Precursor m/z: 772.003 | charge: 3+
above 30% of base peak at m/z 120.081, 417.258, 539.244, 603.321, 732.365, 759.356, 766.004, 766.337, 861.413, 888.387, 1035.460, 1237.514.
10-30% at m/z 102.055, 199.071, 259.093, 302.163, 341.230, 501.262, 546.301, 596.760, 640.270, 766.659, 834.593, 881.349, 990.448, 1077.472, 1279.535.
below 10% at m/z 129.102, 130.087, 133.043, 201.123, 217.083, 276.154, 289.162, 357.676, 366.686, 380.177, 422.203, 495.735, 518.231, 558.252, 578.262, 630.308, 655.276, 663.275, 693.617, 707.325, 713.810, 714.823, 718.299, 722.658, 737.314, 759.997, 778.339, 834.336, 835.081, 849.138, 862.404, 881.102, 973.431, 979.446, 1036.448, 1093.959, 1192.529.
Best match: RIAC(cam)EEEFSDSEEEGEGGRK (99%)
Mods: carbamidomethylation on C4
Molecular formula: C92H144N28O40S
Cleavages seen: 14 of 19
Neutral mass: 2312.987 Da
Assignments: b7 at 888.387 | y6 at 603.321 | precursor-NH3+++ at 766.337 | imm. F at 120.081 | y7 at 732.365 | y10++ at 539.244 | y8 at 861.413 | precursor-H2O+++ at 766.004 | b8 at 1035.460 | b6 at 759.356 | y4 at 417.258 | b10 at 1237.514 | imm. E at 102.055 | y10 at 1077.472 | y5 at 546.301 | b4 at 501.262 | y12 at 1279.535 | internal-EE at 259.093 | y6++ at 302.163 | y9 at 990.448 | y12++ at 640.270 | b3 at 341.230 | y11++ at 596.760 | internal-SE-H2O at 199.071 | y8-H2O++ at 422.203 | y13++ at 713.810 | b8++ at 518.231 | internal-SE at 217.083 | y1-H2O at 129.102 | y9-NH3 at 973.431 | y9++ at 495.735 | y11 at 1192.529 | b6++ at 380.177 | imm. C(cam) at 133.043 | b5 at 630.308 | y15-NH3++ at 834.336 | b12-H2O++ at 718.299 | y14++ at 778.339 | y1-NH3 at 130.087 | y7++ at 366.686 | y7-H2O++ at 357.676

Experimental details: This sample is of Homo sapiens origin. The sample: material: colorectal tissue, microdissected cells (FFPE); clinical group: cancer. Enzyme: trypsin. Note that fragmentation was by HCD.